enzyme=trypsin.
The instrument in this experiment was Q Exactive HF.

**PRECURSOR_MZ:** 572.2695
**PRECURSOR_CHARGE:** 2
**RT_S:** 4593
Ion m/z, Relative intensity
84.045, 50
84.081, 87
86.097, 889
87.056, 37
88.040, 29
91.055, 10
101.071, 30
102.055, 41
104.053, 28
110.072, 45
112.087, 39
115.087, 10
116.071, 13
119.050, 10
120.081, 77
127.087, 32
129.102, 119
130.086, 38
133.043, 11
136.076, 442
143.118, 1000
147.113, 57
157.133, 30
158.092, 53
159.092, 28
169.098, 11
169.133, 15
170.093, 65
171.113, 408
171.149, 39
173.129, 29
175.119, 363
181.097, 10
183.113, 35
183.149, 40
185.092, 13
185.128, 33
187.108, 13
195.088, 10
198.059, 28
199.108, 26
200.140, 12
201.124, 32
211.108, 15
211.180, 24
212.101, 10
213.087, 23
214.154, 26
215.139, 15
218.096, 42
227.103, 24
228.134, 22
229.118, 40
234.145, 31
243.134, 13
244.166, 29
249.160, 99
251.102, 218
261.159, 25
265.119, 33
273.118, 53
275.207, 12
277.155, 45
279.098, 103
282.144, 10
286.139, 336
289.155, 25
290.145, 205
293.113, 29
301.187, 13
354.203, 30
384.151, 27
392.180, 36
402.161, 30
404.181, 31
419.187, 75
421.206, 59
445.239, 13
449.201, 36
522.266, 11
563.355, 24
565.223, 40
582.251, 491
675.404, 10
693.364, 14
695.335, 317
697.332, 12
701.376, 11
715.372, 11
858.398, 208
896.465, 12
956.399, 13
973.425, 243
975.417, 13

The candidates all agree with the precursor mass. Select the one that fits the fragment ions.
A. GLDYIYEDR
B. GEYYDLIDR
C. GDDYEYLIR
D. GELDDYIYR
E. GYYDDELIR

Answer: A
Number of matched b and y ions: 10 for A, 2 for B, 1 for C, 1 for D and 2 for E.

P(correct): 99%
Peaks accounted for: 143.118 [a2] | 86.097 [Imm-L/I] | 582.251 [y4] | 136.076 [Imm-Y] | 171.113 [b2] | 175.119 [y1] | 286.139 [b3] | 695.335 [y5] | 973.425 [y7] | 251.102 [internal DY-CO] | 858.398 [y6] | 290.145 [y2] | 279.098 [internal DY] | 249.160 [internal YI-CO] | 419.187 [y3] | 421.206 [a4] | 158.092 [y1-NH3] | 273.118 [y2-NH3] | 84.045 [Imm-E-H2O] | 277.155 [internal YI] | 102.055 [Imm-E] | 565.223 [y4-NH3] | 229.118 [internal LD] | 112.087 [Imm-R-NH3] | 392.180 [internal LDY] | 449.201 [b4] | 265.119 [internal YE-CO] | 201.124 [internal LD-CO] | 402.161 [y3-NH3] | 293.113 [internal YE] | 88.040 [Imm-D] | 956.399 [y7-NH3]